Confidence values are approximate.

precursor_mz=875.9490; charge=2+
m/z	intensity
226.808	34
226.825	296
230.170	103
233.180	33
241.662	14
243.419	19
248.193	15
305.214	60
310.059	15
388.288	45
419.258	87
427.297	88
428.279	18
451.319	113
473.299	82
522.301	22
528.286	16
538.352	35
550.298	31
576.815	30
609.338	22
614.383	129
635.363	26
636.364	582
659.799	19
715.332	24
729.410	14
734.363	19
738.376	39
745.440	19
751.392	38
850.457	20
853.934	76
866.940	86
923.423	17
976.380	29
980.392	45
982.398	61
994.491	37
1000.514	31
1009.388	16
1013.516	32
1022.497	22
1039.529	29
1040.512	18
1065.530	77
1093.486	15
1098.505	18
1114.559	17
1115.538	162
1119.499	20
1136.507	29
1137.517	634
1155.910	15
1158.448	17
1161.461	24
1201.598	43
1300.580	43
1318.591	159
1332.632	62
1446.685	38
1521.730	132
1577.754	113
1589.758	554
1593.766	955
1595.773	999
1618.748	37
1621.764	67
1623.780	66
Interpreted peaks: 451.319 y1 +K[+304.2071], 614.383 y2 +Y, 751.392 y3 +D[+21.9819], 850.457 y4 +V, 1013.516 y5 +Y, 1114.559 y6 +T, 1201.598 y7 +S, 1332.632 y8 +M, 419.258 b1 +[+304.2071]-N, 550.298 b2 +M, 738.376 b4 +ST, 1000.514 b6 +YV, 1137.517 b7 +D[+21.9819], 1300.580 b8 +Y, 734.363 y3-NH3, 1119.499 b7-H2O, 522.301 a2, 609.338 a3, 866.940 p-H2O++, 305.214 cleaved tag
Likeliest peptide: [+304.2071]-NMSTYVDYK[+304.2071] with a sodium ion in place of a proton (+21.982 Da); the site is not settled
How sure: 90%

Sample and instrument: The peptides come from proteins digested with trypsin. What were the spectra measured on? Orbitrap Fusion Lumos.